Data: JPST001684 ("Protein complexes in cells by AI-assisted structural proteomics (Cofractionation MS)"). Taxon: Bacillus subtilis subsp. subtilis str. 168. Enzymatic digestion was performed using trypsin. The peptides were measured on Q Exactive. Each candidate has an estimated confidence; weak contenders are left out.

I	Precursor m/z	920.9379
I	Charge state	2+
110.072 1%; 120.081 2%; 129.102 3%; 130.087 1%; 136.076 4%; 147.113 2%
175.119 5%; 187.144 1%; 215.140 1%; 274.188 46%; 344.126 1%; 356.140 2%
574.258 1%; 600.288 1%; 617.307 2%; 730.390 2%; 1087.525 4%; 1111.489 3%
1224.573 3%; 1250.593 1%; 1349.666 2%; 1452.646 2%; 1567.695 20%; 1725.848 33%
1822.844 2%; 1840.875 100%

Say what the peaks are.
* 1840.875 = prec
* 274.188 = y2
* 1725.848 = y14
* 1567.695 = b13
* 175.119 = y1
* 136.076 = imm Y
* 1087.525 = y9
* 1111.489 = b9
* 1224.573 = b10
* 730.390 = y6
* 617.307 = y5
* 1349.666 = y11
* 1250.593 = y10
* 344.126 = int. PMD
* 574.258 = b5-NH3
* 600.288 = y5-NH3

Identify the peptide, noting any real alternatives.
DGYRVYPMEIPMDVR 0.99

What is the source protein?
Uncharacterized protein YtmB (ytmB, O34365), residues 30 to 44.

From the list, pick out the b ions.
b9, b10 and b13.